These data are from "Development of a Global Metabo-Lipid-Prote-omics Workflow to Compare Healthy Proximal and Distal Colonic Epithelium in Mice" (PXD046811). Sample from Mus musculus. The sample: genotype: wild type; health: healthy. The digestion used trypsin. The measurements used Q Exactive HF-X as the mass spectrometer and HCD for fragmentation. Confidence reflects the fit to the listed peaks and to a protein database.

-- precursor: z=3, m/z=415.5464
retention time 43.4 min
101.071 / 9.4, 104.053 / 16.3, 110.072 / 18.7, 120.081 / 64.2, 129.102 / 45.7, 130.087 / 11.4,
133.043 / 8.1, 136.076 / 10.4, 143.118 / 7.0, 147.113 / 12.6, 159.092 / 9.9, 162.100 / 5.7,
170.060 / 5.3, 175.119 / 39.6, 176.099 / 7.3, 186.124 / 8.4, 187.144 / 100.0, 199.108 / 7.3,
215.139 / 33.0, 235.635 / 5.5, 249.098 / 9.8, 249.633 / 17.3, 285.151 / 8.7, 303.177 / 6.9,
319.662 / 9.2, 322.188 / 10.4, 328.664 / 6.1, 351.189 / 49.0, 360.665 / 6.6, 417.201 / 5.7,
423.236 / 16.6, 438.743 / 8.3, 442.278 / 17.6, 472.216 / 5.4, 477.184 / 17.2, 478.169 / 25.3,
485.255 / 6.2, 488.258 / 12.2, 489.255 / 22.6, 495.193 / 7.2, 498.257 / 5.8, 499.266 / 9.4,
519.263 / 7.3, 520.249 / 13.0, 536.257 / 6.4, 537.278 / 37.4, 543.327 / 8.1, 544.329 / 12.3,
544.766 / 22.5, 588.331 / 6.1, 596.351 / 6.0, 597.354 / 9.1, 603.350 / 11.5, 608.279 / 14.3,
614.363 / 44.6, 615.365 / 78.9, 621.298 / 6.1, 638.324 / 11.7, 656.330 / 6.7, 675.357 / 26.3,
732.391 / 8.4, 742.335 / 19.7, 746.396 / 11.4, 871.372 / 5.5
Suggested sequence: RGHFASVWQR selected as M+1 (confidence 0.90)
Mods: none; Chemical formula: C56H82N20O13; Calculated mass: 1242.6370 Da; Backbone bonds with an ion: 7 of 9; Protein match: Aspartyl/asparaginyl beta-hydroxylase (Asph, Q8BSY0); Precursor neutral mass: 1243.617 Da (M+1 peak)
Assigned peaks:
y1	175.119
y2	303.177
y3	489.255
y4	588.331
y5	675.357
y6	746.396
b3	351.189
b3^2	176.099
b4	498.257
b4^2	249.633
b5^2	285.151
b6	656.330
b6^2	328.664
b6-H2O^2	319.662
imm Q	101.071
imm H	110.072
imm F	120.081
imm W	159.092